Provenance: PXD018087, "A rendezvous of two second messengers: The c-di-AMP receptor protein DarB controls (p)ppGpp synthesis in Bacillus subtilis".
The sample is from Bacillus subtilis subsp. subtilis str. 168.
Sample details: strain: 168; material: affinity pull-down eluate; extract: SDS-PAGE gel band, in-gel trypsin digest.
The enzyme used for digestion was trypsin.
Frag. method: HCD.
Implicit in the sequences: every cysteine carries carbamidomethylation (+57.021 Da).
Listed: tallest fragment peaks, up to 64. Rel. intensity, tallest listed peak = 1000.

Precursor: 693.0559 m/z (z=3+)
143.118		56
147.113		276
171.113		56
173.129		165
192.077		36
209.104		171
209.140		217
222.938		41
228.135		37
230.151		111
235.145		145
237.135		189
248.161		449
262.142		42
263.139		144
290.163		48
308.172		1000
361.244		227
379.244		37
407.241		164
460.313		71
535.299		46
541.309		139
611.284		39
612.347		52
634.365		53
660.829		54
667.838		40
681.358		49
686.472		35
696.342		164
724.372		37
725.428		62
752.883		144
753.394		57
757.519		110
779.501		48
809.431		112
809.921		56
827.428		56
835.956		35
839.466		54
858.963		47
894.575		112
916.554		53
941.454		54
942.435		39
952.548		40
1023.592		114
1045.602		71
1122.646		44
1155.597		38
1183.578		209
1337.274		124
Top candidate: VAHVQVGNNLEHALLVLTK + a sodium ion in place of a proton (+21.982 Da) (site open)
Confidence: fairly confident, 90%
Protein: Cyclic di-AMP receptor B (darB, O31698)
Labelled peaks: b3 (308.172), y2 (248.161), y1 (147.113), y3 (361.244), internal HV-CO (209.140), b11 (1183.578), internal HV (237.135), internal AH (209.104), b4 (407.241), b13++ (696.342), b14++ (752.883), b15++ (809.431), y8 (894.575), y2-H2O (230.151), y7 (757.519), y4 (460.313), y9 (1045.602), b2 (171.113), a2 (143.118), b12++ (660.829), b6 (634.365), b3-H2O (290.163), b16++ (858.963), b5 (535.299), internal VQ (228.135), a4 (379.244), y15++ (835.956), y6 (686.472)